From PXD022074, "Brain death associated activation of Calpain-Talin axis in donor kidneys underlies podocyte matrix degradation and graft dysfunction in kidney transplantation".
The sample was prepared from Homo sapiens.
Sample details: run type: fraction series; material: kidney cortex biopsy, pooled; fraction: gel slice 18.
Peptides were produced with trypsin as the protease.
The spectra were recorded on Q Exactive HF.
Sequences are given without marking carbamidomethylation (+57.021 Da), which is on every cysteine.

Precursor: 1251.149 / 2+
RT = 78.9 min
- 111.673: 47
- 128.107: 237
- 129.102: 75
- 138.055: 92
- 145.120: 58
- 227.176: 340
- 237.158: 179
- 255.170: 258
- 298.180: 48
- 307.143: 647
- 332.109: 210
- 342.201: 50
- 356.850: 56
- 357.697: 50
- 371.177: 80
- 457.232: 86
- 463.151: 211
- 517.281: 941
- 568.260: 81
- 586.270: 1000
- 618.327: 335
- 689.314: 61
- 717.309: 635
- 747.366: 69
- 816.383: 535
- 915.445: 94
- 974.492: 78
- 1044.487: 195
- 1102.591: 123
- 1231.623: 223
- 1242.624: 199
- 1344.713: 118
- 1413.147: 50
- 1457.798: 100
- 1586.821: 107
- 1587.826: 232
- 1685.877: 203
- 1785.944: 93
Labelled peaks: 307.143 y2, 517.281 y4, 618.327 y5, 747.366 y6, 974.492 y8, 1102.591 y9, 1231.623 y10, 1344.713 y11, 1457.798 y12, 1586.821 y13, 255.170 b2, 342.201 b3, 457.232 b4, 586.270 b5, 717.309 b6, 816.383 b7, 915.445 b8, 1044.487 b9, 129.102 y1-H2O, 237.158 b2-H2O, 568.260 b5-H2O, 128.107 a1, 227.176 a2, 689.314 a6, 1242.624 p-NH3 2+, 332.109 int. SDE, 463.151 int. SDEM
Likeliest peptide: (ac)-LVSDEMVVELIEKNLETPLCK
Match probability: 0.90
Mods: acetylation on the N-terminus; Molecular formula: C109H185N25O37S2; Species: Homo sapiens